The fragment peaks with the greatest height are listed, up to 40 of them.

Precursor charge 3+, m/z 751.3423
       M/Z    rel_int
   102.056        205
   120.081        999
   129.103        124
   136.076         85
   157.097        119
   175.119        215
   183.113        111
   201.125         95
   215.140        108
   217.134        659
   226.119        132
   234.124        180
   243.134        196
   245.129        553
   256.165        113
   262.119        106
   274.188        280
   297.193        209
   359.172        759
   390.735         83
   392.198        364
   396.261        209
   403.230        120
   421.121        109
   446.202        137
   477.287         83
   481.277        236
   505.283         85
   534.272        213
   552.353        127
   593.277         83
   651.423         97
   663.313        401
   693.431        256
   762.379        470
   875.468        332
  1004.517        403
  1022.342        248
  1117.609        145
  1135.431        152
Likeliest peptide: unidentified

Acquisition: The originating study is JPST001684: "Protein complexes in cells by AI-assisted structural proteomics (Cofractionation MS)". The sample was obtained from Bacillus subtilis subsp. subtilis str. 168. Sample details: strain: 168. Enzyme used for proteolysis: trypsin. The spectra were recorded on Q Exactive.